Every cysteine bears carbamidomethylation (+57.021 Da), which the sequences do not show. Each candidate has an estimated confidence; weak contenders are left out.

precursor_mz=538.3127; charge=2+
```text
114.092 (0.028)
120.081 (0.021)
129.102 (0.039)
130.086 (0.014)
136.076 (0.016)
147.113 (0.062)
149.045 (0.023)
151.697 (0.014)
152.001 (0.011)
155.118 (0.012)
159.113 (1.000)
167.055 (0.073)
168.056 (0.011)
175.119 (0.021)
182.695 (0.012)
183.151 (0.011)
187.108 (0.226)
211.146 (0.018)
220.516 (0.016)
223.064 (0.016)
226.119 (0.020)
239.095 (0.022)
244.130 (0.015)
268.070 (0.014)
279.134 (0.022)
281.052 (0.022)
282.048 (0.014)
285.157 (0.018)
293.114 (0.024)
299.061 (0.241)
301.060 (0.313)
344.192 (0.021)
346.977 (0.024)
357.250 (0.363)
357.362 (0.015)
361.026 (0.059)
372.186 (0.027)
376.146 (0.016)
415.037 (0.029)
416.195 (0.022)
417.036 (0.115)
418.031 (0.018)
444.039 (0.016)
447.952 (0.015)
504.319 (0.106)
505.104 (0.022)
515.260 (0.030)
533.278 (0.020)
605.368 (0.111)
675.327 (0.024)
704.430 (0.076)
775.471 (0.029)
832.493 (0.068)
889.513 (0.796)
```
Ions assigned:
imm F	120.081
y1-18	129.102
y1-17	130.086
y1	147.113
a2	159.113
int. PL-28	183.151
b2	187.108
int. PL	211.146
b3-18	226.119
b3	244.130
int. VGGA	285.157
a5	344.192
y3	357.250
b5	372.186
y4	504.319
y5	605.368
y6	704.430
y7	775.471
y8	832.493
y9	889.513
Rank 1: SVGGAVTFPLK
Conf.: 99%
Lower-ranked matches: n/a
Molecular formula: C50H82N12O14
Precursor error: +3.3 ppm
Intensity explained: 69%
Organism: Homo sapiens
Observed mass: 1074.611 Da
Residues the ladder does not order: S1-V2, P9-L10

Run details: The sample material stems from Homo sapiens. Fragmentation method: HCD.